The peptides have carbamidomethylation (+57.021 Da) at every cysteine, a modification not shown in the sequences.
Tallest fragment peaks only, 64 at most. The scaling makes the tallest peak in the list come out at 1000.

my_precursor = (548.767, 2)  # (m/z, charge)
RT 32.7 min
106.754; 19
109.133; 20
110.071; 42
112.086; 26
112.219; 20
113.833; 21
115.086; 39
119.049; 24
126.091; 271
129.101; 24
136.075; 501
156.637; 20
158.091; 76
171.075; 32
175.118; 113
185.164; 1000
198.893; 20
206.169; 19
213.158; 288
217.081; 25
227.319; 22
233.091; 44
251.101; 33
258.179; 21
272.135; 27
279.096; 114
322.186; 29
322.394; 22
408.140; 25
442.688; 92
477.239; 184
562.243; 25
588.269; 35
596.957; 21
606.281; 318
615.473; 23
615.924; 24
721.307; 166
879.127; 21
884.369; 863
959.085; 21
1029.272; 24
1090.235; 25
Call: LVYDESTNR (confidence 0.99)
Modifications: none
Molecular formula: C46H73N13O18
Monoisotopic mass: 1095.5197 Da
Explained intensity: 81%
Backbone bonds with an ion: 5 of 8
Measured neutral mass: 1095.519 Da
Residues whose order the peaks leave open: L1-V2, S6-N8
Ions assigned: 185.164 (a_2) | 884.369 (y_7) | 136.075 (immonium Y) | 606.281 (y_5) | 213.158 (b_2) | 477.239 (y_4) | 721.307 (y_6) | 279.096 (internal YD) | 175.118 (y_1) | 442.688 (y_7^2+) | 158.091 (y_1-NH3) | 588.269 (y_5-H2O) | 251.101 (internal YD-CO) | 272.135 (y_2-NH3) | 112.086 (immonium R-NH3) | 408.140 (internal YDE) | 217.081 (internal ES)

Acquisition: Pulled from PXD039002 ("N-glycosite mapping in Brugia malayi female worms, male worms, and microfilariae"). The analysed material came from Brugia malayi. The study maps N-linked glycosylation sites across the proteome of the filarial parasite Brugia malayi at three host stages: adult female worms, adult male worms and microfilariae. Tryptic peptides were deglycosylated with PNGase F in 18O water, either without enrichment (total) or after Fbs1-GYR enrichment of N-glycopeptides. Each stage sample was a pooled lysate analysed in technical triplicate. Cleavage enzyme: trypsin. Peptides were fragmented with HCD and the spectra were recorded on Q Exactive.